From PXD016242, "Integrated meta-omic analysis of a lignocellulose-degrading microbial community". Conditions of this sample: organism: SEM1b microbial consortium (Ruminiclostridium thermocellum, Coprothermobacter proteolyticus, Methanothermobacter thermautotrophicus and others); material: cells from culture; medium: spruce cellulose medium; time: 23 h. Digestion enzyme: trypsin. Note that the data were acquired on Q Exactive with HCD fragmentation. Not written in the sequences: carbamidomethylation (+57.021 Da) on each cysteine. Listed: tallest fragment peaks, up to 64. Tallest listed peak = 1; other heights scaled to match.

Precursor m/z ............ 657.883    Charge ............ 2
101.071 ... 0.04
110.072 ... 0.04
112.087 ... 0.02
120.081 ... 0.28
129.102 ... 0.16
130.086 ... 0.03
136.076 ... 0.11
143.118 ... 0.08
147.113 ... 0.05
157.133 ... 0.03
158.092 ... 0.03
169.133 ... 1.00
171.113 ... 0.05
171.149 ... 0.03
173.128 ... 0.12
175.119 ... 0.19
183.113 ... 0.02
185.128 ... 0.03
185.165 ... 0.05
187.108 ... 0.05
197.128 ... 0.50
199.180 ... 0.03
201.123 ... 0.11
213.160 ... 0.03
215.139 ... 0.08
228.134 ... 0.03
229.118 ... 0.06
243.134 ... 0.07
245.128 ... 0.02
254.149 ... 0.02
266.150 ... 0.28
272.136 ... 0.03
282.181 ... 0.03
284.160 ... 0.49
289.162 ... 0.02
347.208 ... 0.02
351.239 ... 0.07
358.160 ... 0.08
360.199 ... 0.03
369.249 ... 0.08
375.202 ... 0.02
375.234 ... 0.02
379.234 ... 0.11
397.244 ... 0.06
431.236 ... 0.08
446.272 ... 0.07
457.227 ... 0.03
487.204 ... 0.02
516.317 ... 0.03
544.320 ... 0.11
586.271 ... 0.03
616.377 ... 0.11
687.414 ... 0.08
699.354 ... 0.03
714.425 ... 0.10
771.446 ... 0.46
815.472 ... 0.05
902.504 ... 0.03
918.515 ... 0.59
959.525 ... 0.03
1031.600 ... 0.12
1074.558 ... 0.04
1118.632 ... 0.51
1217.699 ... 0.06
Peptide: PVSIFGGIIAANR
How sure: confident, 99%
PTMs: none; Explained intensity: 77%; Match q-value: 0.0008; Taxon: Acetivibrio thermocellus
Annotated peaks: 112.087 imm(R-NH3), 120.081 imm(F), 143.118 internal-GI-CO, 157.133 internal-IA-CO, 158.092 y1-NH3, 169.133 a2, 171.113 internal-GI, 173.128 internal-SI-CO, 175.119 y1, 183.113 internal-SI-H2O, 185.128 internal-IA, 187.108 internal-VS, 197.128 b2, 201.123 internal-SI, 228.134 internal-GGI, 266.150 b3-H2O, 272.136 y2-NH3, 284.160 b3, 289.162 y2, 360.199 y3, 369.249 a4, 375.202 internal-IFGG, 379.234 b4-H2O, 397.244 b4, 431.236 y4, 714.425 y7, 771.446 b8, 918.515 y9, 1031.600 y10, 1118.632 y11, 1217.699 y12